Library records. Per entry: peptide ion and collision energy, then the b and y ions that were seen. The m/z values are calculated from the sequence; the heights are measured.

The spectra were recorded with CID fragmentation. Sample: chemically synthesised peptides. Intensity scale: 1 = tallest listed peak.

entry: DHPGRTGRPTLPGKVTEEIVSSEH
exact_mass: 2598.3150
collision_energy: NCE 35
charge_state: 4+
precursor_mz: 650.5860
peak_list:
  - [558.2518, 1.00, "y_5"]
  - [735.8998, 0.77, "b_14 2+"]
  - [800.3785, 0.64, "y_7"]
  - [459.1834, 0.56, "y_4"]
  - [815.4225, 0.53, "b_23 3+"]
  - [785.4341, 0.52, "b_15 2+"]
  - [671.3359, 0.48, "y_6"]
  - [714.3869, 0.45, "b_20 3+"]
  - [594.8152, 0.40, "b_11 2+"]
  - [1030.4688, 0.34, "y_9"]
  - [929.4211, 0.33, "y_8"]
  - [523.9584, 0.32, "b_15 3+"]
  - [743.3976, 0.29, "b_21 3+"]
  - [253.0931, 0.27, "b_2"]
  - [681.3641, 0.26, "b_19 3+"]
  - [574.9684, 0.19, "y_16 3+"]
  - [679.6919, 0.18, "y_19 3+"]
  - [861.9491, 0.14, "y_16 2+"]
  - [490.9357, 0.14, "b_14 3+"]
  - [629.3197, 0.14, "y_11 2+"]
  - [965.0005, 0.13, "b_18 2+"]
  - [372.1514, 0.13, "y_3"]
  - [706.3568, 0.13, "y_13 2+"]
  - [439.2230, 0.12, "b_8 2+"]
  - [557.6411, 0.11, "b_16 3+"]
  - [835.9579, 0.10, "b_16 2+"]
  - [900.4792, 0.10, "b_17 2+"]
  - [721.3376, 0.10, "b_7"]
  - [1097.0847, 0.10, "y_20 2+"]
  - [542.6176, 0.08, "y_15 3+"]
  - [565.2722, 0.08, "y_10 2+"]
  - [1021.5425, 0.08, "b_19 2+"]
  - [762.8989, 0.07, "y_14 2+"]
  - [1129.5371, 0.07, "y_10"]
  - [657.8304, 0.06, "y_12 2+"]
  - [828.7700, 0.06, "y_23 3+"]
  - [563.2685, 0.06, "b_5"]
  - [1071.0768, 0.06, "b_20 2+"]
  - [538.2732, 0.05, "b_10 2+"]
  - [285.1194, 0.05, "y_2"]
  - [877.4387, 0.05, "b_8"]
  - [813.4227, 0.04, "y_15 2+"]
  - [731.7256, 0.04, "y_20 3+"]
  - [643.3416, 0.03, "b_12 2+"]
  - [643.6694, 0.03, "b_18 3+"]
  - [939.9996, 0.03, "y_17 2+"]
  - [664.3162, 0.03, "b_6"]
  - [465.2142, 0.03, "y_8 2+"]
  - [508.9350, 0.03, "y_14 3+"]
  - [241.1174, 0.02, "b_7 3+"]
  - [471.2403, 0.02, "y_13 3+"]
  - [429.2302, 0.02, "b_12 3+"]
  - [974.4915, 0.02, "b_9"]
  - [361.1725, 0.02, "b_7 2+"]
  - [336.1716, 0.02, "y_6 2+"]
  - [448.2373, 0.01, "b_13 3+"]
  - [407.1674, 0.01, "b_4"]
  - [1158.1088, 0.01, "b_22 2+"]
  - [1411.7063, 0.01, "y_13"]
  - [359.1846, 0.01, "b_10 3+"]
  - [968.5104, 0.01, "y_18 2+"]
  - [1257.6321, 0.01, "y_11"]
  - [282.1379, 0.01, "b_5 2+"]
  - [1174.1218, 0.01, "y_22 2+"]
  - [1075.5392, 0.01, "b_10"]
  - [350.1459, 0.01, "b_3"]
  - [332.6617, 0.01, "b_6 2+"]
  - [325.5020, 0.01, "b_9 3+"]
  - [230.0953, 0.01, "y_4 2+"]
  - [293.1511, 0.01, "b_8 3+"]
  - [419.8822, 0.01, "y_11 3+"]
  - [222.1102, 0.01, "b_6 3+"]
  - [204.0873, 0.01, "b_4 2+"]
  - [1314.6536, 0.01, "y_12"]
  - [1342.6975, 0.01, "b_13"]
  - [1569.8608, 0.01, "b_15"]
  - [1188.6232, 0.01, "b_11"]

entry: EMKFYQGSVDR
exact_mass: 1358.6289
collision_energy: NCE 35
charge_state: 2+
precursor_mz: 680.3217
peak_list:
  - [824.3897, 1.00, "y_7"]
  - [971.4291, 0.88, "b_8"]
  - [971.4581, 0.88, "y_8"]
  - [550.2802, 0.74, "y_9 2+"]
  - [533.2678, 0.48, "y_5"]
  - [615.8004, 0.41, "y_10 2+"]
  - [661.3264, 0.30, "y_6"]
  - [536.2537, 0.18, "b_4"]
  - [1185.5245, 0.11, "b_10"]
  - [827.3756, 0.09, "b_6"]
  - [1099.5531, 0.08, "y_9"]
  - [389.1853, 0.07, "b_3"]
  - [389.2143, 0.07, "y_3"]
  - [476.2463, 0.06, "y_4"]
  - [699.3171, 0.05, "b_5"]
  - [290.1459, 0.03, "y_2"]
  - [593.2659, 0.01, "b_10 2+"]
  - [261.0904, 0.01, "b_2"]
  - [486.2182, 0.01, "b_8 2+"]
  - [486.2327, 0.01, "y_8 2+"]
  - [884.3971, 0.01, "b_7"]
  - [1070.4976, 0.01, "b_9"]
  - [1230.5936, 0.01, "y_10"]
  - [412.6985, 0.01, "y_7 2+"]
  - [414.1915, 0.01, "b_6 2+"]
  - [350.1622, 0.01, "b_5 2+"]
  - [331.1668, 0.01, "y_6 2+"]
  - [442.7022, 0.01, "b_7 2+"]

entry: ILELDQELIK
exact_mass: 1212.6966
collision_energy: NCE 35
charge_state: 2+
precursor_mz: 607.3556
peak_list:
  - [987.5357, 1.00, "y_8"]
  - [858.4931, 0.48, "y_7"]
  - [745.4091, 0.39, "y_6"]
  - [227.1754, 0.29, "b_2"]
  - [356.2180, 0.18, "b_3"]
  - [1067.5983, 0.16, "b_9"]
  - [550.8135, 0.14, "y_9 2+"]
  - [630.3821, 0.11, "y_5"]
  - [954.5142, 0.10, "b_8"]
  - [469.3021, 0.09, "b_4"]
  - [494.2715, 0.08, "y_8 2+"]
  - [584.3290, 0.07, "b_5"]
  - [502.3235, 0.07, "y_4"]
  - [1100.6198, 0.06, "y_9"]
  - [260.1969, 0.06, "y_2"]
  - [841.4302, 0.04, "b_7"]
  - [373.2082, 0.04, "y_6 2+"]
  - [373.2809, 0.04, "y_3"]
  - [712.3876, 0.03, "b_6"]
  - [315.6947, 0.01, "y_5 2+"]

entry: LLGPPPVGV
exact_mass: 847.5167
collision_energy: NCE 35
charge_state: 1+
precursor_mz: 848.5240
peak_list:
  - [622.3559, 1.00, "y_7"]
  - [565.3344, 0.76, "y_6"]
  - [468.2816, 0.43, "y_5"]
  - [674.4236, 0.41, "b_7"]
  - [731.4450, 0.21, "b_8"]
  - [371.2289, 0.03, "y_4"]
  - [735.4399, 0.02, "y_8"]
  - [478.3024, 0.02, "b_5"]
  - [575.3552, 0.01, "b_6"]
  - [284.1969, 0.01, "b_3"]
  - [381.2496, 0.01, "b_4"]
  - [274.1761, 0.01, "y_3"]

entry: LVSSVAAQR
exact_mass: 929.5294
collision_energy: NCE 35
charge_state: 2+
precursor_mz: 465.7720
peak_list:
  - [718.3842, 1.00, "y_7"]
  - [445.2518, 0.72, "y_4"]
  - [213.1598, 0.29, "b_2"]
  - [486.2922, 0.25, "b_5"]
  - [359.6957, 0.19, "y_7 2+"]
  - [544.3202, 0.17, "y_5"]
  - [631.3522, 0.16, "y_6"]
  - [374.2146, 0.15, "y_3"]
  - [409.2299, 0.12, "y_8 2+"]
  - [387.2238, 0.09, "b_4"]
  - [300.1918, 0.09, "b_3"]
  - [557.3293, 0.06, "b_6"]
  - [175.1190, 0.05, "y_1"]
  - [303.1775, 0.04, "y_2"]
  - [756.4250, 0.03, "b_8"]
  - [628.3665, 0.02, "b_7"]
  - [817.4526, 0.02, "y_8"]
  - [316.1797, 0.02, "y_6 2+"]
  - [223.1295, 0.01, "y_4 2+"]

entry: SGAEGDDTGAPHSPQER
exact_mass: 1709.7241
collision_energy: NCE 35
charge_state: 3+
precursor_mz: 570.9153
peak_list:
  - [683.8027, 1.00, "y_13 2+"]
  - [748.3240, 0.49, "y_14 2+"]
  - [655.2920, 0.13, "y_12 2+"]
  - [540.2651, 0.13, "y_10 2+"]
  - [597.7785, 0.11, "y_11 2+"]
  - [783.8426, 0.08, "y_15 2+"]
  - [345.1405, 0.08, "b_4"]
  - [517.1889, 0.08, "b_6"]
  - [216.0979, 0.06, "b_3"]
  - [425.7119, 0.06, "y_7 2+"]
  - [489.7412, 0.04, "y_9 2+"]
  - [850.4166, 0.03, "y_7"]
  - [812.3533, 0.03, "y_16 2+"]
  - [461.2305, 0.03, "y_8 2+"]
  - [616.3049, 0.02, "y_5"]
  - [632.2158, 0.02, "b_7"]
  - [529.2729, 0.02, "y_4"]
  - [402.1619, 0.01, "b_5"]
  - [861.3221, 0.01, "b_10"]
  - [377.1855, 0.01, "y_6 2+"]
  - [548.2205, 0.01, "b_12 2+"]
  - [790.2850, 0.01, "b_9"]
  - [733.2635, 0.01, "b_8"]
  - [753.3638, 0.01, "y_6"]
  - [591.7365, 0.01, "b_13 2+"]
  - [1079.5228, 0.01, "y_10"]
  - [768.8135, 0.01, "b_16 2+"]
  - [978.4752, 0.01, "y_9"]
  - [921.4537, 0.01, "y_8"]
  - [175.1190, 0.01, "y_1"]
  - [304.1616, 0.01, "y_2"]
  - [432.2201, 0.01, "y_3"]
  - [1194.5498, 0.01, "y_11"]
  - [958.3748, 0.01, "b_11"]
  - [1095.4337, 0.01, "b_12"]
  - [308.6561, 0.01, "y_5 2+"]
  - [265.1401, 0.01, "y_4 2+"]